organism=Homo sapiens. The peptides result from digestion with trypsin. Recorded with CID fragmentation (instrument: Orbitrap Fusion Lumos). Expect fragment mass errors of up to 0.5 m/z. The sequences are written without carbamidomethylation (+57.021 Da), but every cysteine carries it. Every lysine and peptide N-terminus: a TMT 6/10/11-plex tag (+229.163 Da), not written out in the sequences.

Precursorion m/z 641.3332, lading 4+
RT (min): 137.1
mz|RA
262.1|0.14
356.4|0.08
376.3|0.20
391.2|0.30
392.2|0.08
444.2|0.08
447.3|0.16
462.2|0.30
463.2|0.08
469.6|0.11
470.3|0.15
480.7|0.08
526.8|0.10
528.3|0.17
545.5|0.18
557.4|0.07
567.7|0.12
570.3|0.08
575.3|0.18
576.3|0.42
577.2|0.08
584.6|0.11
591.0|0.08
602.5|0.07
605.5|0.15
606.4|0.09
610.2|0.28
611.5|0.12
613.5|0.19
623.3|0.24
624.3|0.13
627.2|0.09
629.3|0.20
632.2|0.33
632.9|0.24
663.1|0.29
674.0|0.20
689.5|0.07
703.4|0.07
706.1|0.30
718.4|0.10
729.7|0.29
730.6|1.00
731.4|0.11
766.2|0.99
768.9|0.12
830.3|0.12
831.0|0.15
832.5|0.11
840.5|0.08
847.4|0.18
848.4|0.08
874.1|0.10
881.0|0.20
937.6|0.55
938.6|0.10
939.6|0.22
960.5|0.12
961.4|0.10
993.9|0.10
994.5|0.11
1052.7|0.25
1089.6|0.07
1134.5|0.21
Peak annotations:
ion	m/z
y1 +K	376.3
y2 +A	447.3
y3 +E	576.3
y4 +I	689.5
y6 +HL	939.6
b8	1134.5
b12²⁺	768.9
b14²⁺ +SH	881.0
b15²⁺ +L	937.6
b16²⁺ +I	993.9
b9-H2O²⁺	632.2
y3 isotope	577.2
Best hit: DGMLDDEEFALASHLIEAK
Estimated probability: 90%
Runners-up: n/a
PTMs: only the fixed ones
Molecular formula: C107[13C]8H182N24[15N]2O37S
Explained intensity: 23%
Bond coverage: 8 of 18
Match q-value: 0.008
Taxon: Homo sapiens
Order not fixed by the main ion series: D1-E8, F9-A12